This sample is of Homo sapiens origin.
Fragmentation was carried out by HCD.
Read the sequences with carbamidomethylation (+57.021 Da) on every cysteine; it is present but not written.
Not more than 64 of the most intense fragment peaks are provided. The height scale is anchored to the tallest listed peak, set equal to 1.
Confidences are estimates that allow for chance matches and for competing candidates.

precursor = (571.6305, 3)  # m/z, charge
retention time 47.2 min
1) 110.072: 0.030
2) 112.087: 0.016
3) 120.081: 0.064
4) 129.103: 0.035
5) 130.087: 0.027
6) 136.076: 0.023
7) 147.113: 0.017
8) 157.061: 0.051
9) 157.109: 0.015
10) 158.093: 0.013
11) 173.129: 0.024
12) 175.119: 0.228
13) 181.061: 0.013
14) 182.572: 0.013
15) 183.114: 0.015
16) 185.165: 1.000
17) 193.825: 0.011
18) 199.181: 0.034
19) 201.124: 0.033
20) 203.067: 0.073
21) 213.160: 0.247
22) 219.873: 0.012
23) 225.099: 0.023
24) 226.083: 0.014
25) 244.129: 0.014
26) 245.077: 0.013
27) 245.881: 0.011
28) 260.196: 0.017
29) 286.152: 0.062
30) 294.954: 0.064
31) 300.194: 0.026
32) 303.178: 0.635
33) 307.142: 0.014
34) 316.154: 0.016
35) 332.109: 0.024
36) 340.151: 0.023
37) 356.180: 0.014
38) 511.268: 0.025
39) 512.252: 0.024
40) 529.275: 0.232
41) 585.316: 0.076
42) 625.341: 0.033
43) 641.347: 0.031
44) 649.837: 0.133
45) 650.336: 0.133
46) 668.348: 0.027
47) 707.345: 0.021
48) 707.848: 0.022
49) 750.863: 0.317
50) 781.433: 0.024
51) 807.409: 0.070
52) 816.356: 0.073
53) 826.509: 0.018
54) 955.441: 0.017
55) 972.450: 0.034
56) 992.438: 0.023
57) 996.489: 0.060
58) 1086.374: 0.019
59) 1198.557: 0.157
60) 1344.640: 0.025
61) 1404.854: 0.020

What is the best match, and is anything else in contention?
1) VLSDEFSHLRPEQR 99%

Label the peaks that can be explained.
185.165 a2, 303.178 y2, 750.863 y12++, 213.160 b2, 529.275 y4, 175.119 y1, 650.336 y10++ 13C, 649.837 y10++, 585.316 y9++, 203.067 internal SD, 807.409 y13++, 120.081 F immonium, 286.152 y2-NH3, 201.124 internal LS, 110.072 H immonium, 668.348 y5-NH3, 300.194 b3, 511.268 y4-H2O, 173.129 internal LS-CO, 332.109 internal SDE, 512.252 y4-NH3, 781.433 y6-NH3, 225.099 internal SH, 707.848 y11++ 13C, 707.345 y11++, 316.154 internal LSD, 112.087 R-NH3 immonium, 157.109 y1-H2O, 183.114 internal LS-H2O, 158.093 y1-NH3, 245.077 internal DE

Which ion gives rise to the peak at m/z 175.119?
Ion y1 is the peak at m/z 175.119: the last residue (R), charge 1+.

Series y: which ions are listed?
y1, y2, y4, y9, y10, y11, y12 and y13.